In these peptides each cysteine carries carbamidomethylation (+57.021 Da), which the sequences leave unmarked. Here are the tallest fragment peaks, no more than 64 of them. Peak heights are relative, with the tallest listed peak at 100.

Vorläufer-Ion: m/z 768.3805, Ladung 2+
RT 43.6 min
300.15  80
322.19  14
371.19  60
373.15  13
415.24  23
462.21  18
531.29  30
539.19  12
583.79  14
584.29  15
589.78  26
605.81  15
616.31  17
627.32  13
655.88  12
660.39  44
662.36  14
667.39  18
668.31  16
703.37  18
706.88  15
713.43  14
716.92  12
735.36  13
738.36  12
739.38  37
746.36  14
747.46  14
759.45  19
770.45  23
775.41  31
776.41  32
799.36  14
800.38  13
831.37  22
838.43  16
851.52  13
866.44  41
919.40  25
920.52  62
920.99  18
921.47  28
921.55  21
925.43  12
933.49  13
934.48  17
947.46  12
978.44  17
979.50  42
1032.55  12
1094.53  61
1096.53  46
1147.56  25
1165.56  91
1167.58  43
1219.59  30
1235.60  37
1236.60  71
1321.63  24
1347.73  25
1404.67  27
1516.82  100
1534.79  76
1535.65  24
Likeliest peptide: ADIAAN[+0.9840]GFDILCVR [fairly high]
Modified residues: deamidation on N6 | Calculated monoisotopic mass: 1534.7450 Da | Precursor mass error: +1.0 ppm | Bond coverage: 6 of 13 | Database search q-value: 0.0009 | Source protein: 3-isopropylmalate dehydrogenase (leuB, Q8X9Z9) | Position in protein: 125-138 | Neutral mass: 1534.746 Da
Peak identities: 660.39 = y_5, 775.41 = y_6, 979.50 = y_8, 1094.53 = y_9, 1165.56 = y_10, 1236.60 = y_11, 300.15 = b_3, 371.19 = b_4, 1147.56 = y_10-H2O

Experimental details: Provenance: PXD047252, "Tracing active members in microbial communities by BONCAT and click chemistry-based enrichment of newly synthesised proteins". Organisms in this study: Saccharomyces cerevisiae and Escherichia coli str. K-12 substr. W3110. The proteins were cleaved with trypsin. The mass spectrometer used for acquisition was Bruker Daltonics timsTOF series.